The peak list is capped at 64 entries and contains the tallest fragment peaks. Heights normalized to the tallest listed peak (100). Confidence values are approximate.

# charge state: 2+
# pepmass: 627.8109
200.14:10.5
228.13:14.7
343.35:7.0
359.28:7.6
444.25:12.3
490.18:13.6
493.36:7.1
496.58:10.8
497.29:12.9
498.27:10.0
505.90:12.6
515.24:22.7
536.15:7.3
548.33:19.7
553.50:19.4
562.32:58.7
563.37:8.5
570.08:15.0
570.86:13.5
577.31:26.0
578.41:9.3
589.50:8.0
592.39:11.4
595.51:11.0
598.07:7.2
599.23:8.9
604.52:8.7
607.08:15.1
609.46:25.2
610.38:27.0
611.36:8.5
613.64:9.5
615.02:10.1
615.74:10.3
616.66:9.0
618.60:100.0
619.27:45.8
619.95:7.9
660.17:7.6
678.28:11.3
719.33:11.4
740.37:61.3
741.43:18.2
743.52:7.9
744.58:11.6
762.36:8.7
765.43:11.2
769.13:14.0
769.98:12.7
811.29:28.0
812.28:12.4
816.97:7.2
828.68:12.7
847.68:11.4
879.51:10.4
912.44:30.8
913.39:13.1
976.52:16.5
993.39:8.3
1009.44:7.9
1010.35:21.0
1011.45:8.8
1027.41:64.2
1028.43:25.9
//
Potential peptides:
- NLDTAYSMALR (prob. 0.99)
Modified residues: none
Molecular formula: C53H87N15O18S
Matched intensity: 48%
Order taken from the database: N1-L2, A9-R11
Labelled peaks: 200.14 a2+, 228.13 b2+, 343.35 b3+, 359.28 y3+, 444.25 b4+, 490.18 y4+, 497.29 b5-H2O+, 515.24 b5+, 577.31 y5+, 578.41 y5+ M+1, 618.60 prec-H2O++, 660.17 b6-H2O+, 678.28 b6+, 740.37 y6+, 741.43 y6+ M+1, 765.43 b7+, 811.29 y7+, 812.28 y7+ M+1, 912.44 y8+, 913.39 y8+ M+1, 1009.44 y9-H2O+, 1027.41 y9+, 1028.43 y9+ M+1

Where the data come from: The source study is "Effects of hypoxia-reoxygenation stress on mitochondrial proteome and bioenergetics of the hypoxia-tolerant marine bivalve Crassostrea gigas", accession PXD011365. The analysed material came from Magallana gigas. The sample: material: gill mitochondria; extract: phosphoprotein-enriched mitochondrial proteins. The sample was digested using trypsin. Expect fragment mass errors of up to 0.5 m/z.